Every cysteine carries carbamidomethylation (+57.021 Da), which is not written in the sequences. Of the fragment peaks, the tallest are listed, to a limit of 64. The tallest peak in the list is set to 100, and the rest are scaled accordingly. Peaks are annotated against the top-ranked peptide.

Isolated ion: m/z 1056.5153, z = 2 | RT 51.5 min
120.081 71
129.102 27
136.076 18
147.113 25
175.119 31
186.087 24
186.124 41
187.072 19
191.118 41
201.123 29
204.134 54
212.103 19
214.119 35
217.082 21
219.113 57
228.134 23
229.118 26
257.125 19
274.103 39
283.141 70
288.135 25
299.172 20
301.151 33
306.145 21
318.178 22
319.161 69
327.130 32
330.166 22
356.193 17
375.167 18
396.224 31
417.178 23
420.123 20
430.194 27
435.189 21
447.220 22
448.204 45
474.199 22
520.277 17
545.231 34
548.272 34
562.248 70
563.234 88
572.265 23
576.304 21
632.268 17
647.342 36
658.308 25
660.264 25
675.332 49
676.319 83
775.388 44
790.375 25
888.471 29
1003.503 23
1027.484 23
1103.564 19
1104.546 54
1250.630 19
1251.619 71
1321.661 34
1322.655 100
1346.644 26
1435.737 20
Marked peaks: 147.113 [y1 +K], 204.134 [y2 +G], 319.161 [y3 +N[Deamidated]], 448.204 [y4 +E], 563.234 [y5 +D], 676.319 [y6 +I], 775.388 [y7 +V], 888.471 [y8 +L], 1003.503 [y9 +D], 1104.546 [y10 +T], 1251.619 [y11 +F], 1322.655 [y12 +A], 1435.737 [y13 +I], 219.113 [b2 +FA], 306.145 [b3 +S], 435.189 [b4 +E], 790.375 [b8], 129.102 [y1-18], 186.124 [y2-18], 301.151 [y3-18], 430.194 [y4-18], 658.308 [y6-18], 288.135 [b3-18], 417.178 [b4-18], 474.199 [b5-18], 545.231 [b6-18], 660.264 [b7-17], 191.118 [a2], 186.087 [int(AN)], 187.072 [int(EG)], 201.123 [int(DL-28)], 217.082 [int(SE)], 228.134 [int(NI)], 229.118 [int(DL)], 274.103 [int(SEG)], 299.172 [int(ANI)], 330.166 [int(TDL)], 356.193 [int(GANI)], 120.081 [imm. F]
Candidate sequences:
1) FASEGANIAFTDLVIDEN[Deamidated]GK, 0.85
Modified residues: deamidation on N18 | Molecular formula: C93H142N22O34 | Mass error: +4.8 ppm | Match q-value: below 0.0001 | Protein: 3-oxoacyl-[acyl-carrier-protein] reductase (fabG, A0A2M8M3H7) | Protein's organism: Prevotella intermedia | Observed mass: 2111.016 Da

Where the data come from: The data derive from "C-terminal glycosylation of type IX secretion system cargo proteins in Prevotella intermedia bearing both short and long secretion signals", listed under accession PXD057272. Biological source: Prevotella intermedia ATCC 25611 = DSM 20706. The sample: strain: ATCC 25611; medium: brain-heart infusion and tryptic soy broth with hemin, vitamin K and cysteine; time: 24 h growth. Digestion of the proteins employed trypsin. Instrument = Orbitrap Fusion Lumos.